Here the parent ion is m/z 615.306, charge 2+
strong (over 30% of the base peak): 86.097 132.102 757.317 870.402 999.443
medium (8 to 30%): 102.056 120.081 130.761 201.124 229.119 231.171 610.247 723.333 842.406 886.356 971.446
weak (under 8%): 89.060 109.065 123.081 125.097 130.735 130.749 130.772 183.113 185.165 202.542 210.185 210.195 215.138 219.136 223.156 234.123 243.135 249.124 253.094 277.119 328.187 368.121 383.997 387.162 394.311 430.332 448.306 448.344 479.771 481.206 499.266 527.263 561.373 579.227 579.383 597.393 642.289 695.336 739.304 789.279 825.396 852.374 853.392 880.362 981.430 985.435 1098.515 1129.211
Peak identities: 86.097: imm. L/I | 102.056: imm. E | 120.081: imm. F | 132.102: y1 | 201.124: int DI-CO | 215.138: int EI-CO | 229.119: int DI | 231.171: y2 | 243.135: int EI | 249.124: a2 | 253.094: int HD | 277.119: b2 | 368.121: int HDD | 481.206: int IHDD | 499.266: a4 | 527.263: b4 | 642.289: b5 | 739.304: b6-H2O | 757.317: b6 | 842.406: a7 | 870.402: b7 | 971.446: a8 | 981.430: b8-H2O | 999.443: b8 | 1098.515: b9
Putative peptide: FEIHDDIEVL, probability 99%
Calculated mass: 1228.5976 Da; Share of listed intensity explained: 76%; Cleavages seen: 7 of 9; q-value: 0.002; Neutral mass: 1228.597 Da; Order not shown by the fragments: F1-E2, I3-H4

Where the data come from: The sample material stems from Homo sapiens. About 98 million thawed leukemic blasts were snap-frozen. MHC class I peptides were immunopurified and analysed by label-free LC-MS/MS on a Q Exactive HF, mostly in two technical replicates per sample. The sample: material: leukemic blasts; clinical group: acute myeloid leukemia; extract: MHC class I peptides. Digestion: none; peptides measured without protease treatment. Note that the instrument was Q Exactive HF.